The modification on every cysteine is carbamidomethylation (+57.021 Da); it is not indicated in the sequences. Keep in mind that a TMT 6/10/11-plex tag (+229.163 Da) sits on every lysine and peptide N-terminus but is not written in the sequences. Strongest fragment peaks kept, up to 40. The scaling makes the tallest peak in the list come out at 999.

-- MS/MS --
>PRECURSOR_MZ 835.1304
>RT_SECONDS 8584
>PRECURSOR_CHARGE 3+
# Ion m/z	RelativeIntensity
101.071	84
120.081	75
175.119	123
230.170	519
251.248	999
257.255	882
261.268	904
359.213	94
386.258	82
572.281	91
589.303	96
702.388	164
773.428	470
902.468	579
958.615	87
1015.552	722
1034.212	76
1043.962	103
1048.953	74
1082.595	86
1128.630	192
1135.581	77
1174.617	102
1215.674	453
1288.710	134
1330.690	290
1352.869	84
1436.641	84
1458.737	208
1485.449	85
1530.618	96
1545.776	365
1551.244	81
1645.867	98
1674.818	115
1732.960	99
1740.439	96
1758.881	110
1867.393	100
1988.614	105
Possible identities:
1. EKIESQDSLLEALQQTGR | 99%
Mods: only the fixed ones
Molecular formula: C101[13C]8H185N27[15N]2O37
Bonds covered: 13 of 17
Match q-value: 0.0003
Protein match: Sulfhydryl light chain (MGAL_10B030682, A0A8B6HRK0)
Species: Mytilus galloprovincialis
Neutral mass: 2502.369 Da
Stretches of unproven order: K2-I3, Q14-G17
Annotation: 101.071 -> Q immonium; 175.119 -> y1; 230.170 -> intact tag; 359.213 -> b1; 572.281 -> y5-NH3; 589.303 -> y5; 702.388 -> y6; 773.428 -> y7; 902.468 -> y8; 1015.552 -> y9; 1128.630 -> y10; 1215.674 -> y11; 1288.710 -> b7; 1330.690 -> y12; 1458.737 -> y13; 1545.776 -> y14; 1674.818 -> y15

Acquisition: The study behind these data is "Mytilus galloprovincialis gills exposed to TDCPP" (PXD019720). Source organism: Mytilus galloprovincialis. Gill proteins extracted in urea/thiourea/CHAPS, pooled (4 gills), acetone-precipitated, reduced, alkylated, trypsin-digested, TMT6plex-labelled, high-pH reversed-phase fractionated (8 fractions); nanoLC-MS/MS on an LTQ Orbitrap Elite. Recorded for this sample: run type: fraction series; material: gills; mixed conditions: control, solvent control (acetone) and TDCPP 10 µg/L at 7 and 28 days; extract: high pH reversed-phase peptide fraction; fraction: fraction 4. Cleavage enzyme: trypsin. The mass spectrometer was LTQ Orbitrap Elite.